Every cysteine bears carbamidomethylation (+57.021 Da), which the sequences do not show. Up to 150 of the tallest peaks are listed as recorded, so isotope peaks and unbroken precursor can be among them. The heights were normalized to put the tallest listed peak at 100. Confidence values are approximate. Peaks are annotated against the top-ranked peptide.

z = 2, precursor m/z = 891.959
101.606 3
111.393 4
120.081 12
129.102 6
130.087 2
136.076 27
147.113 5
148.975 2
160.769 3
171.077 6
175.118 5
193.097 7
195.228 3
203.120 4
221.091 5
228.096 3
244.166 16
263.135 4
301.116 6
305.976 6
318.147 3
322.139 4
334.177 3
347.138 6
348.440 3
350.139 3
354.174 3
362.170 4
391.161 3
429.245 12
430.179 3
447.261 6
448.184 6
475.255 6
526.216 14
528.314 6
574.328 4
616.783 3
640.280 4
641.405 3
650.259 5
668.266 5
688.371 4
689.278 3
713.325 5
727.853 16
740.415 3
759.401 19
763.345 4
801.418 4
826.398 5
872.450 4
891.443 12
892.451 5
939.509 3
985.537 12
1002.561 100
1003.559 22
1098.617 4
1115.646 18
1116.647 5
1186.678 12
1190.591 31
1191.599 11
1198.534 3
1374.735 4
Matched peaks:
147.113  y1 +K
244.166  y2 +P
429.245  y4 +NA
528.314  y5 +V
641.405  y6 +I
1002.561  y9 +PTY
1115.646  y10 +I
1186.678  y11 +A
1374.735  y13 +GM
221.091  b2 +GY
322.139  b3 +T
668.266  b7
129.102  y1-H2O
130.087  y1-NH3
985.537  y9-NH3
1098.617  y10-NH3
391.161  b4-H2O
448.184  b5-H2O
650.259  b7-H2O
763.345  b8-H2O
193.097  a2
640.280  a7
347.138  internal SGMA
362.170  internal PTY
475.255  internal IPTY
688.371  internal PTYIVN
136.076  Imm-Y
1003.559  y9 iso1
1116.647  y10 iso1
ID: GYTSGMAIPTYIVNAPK
How sure: 0.99
Other candidates: -
Chemical formula: C81H127N19O24S
Theoretical neutral mass: 1781.9022 Da
Matched intensity: 58%
Protein's organism: Clostridioides difficile
Stretches of unproven order: G1-Y2, G5-M6, P9-Y11, N14-A15

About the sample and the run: The sample is from Clostridioides difficile 630. The sample: strain: 630; material: spores; extract: total spore proteins, urea 8 M. Proteolysis: trypsin. Spectra from Q Exactive HF, fragmentation method HCD.